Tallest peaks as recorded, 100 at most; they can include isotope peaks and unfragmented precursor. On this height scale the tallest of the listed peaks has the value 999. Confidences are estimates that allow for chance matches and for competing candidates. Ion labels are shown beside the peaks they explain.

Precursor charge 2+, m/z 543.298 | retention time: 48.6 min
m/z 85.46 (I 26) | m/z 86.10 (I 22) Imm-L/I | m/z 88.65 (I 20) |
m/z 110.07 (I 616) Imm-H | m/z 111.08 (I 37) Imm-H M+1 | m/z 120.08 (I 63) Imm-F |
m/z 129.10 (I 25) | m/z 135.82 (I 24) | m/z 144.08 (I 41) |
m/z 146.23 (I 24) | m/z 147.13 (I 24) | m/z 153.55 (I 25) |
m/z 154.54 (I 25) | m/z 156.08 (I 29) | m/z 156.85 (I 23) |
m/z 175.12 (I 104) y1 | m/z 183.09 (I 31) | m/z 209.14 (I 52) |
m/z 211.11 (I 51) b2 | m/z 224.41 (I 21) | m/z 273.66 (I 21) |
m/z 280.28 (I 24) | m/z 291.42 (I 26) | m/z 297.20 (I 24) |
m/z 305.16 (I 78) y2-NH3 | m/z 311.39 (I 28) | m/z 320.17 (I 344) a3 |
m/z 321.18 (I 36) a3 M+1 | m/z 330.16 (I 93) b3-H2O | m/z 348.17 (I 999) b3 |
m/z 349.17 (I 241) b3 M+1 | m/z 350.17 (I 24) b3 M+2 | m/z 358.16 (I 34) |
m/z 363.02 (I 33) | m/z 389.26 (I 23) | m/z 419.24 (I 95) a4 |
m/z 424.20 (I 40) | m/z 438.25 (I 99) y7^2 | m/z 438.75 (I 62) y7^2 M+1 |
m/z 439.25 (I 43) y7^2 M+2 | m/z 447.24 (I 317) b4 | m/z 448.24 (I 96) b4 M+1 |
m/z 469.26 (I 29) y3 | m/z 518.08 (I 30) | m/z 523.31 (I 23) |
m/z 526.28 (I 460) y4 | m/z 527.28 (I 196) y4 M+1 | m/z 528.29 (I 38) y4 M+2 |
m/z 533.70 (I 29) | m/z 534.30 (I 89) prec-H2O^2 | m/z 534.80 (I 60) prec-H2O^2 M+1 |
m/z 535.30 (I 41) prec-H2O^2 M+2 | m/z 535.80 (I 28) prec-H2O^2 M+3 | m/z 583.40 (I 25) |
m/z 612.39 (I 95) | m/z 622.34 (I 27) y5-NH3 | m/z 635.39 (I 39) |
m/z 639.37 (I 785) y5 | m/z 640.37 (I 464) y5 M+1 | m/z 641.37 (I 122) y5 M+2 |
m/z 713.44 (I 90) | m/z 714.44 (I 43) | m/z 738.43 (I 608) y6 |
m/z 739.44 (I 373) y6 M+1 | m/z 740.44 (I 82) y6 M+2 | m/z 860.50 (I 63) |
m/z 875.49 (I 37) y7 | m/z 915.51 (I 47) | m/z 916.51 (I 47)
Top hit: ID(-h2o)HVLGFFR (0.90)
Theoretical neutral mass: 1084.5818 Da; Explained intensity: 85%; Bonds covered: 6 of 8; Precursor neutral mass: 1084.581 Da

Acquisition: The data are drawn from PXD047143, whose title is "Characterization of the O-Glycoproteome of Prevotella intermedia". Species sampled: Prevotella intermedia ATCC 25611 = DSM 20706. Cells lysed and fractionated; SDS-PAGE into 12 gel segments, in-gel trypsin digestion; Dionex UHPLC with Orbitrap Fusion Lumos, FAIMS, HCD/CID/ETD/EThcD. Peptides were generated by digestion with trypsin. The data come from Orbitrap Fusion Lumos.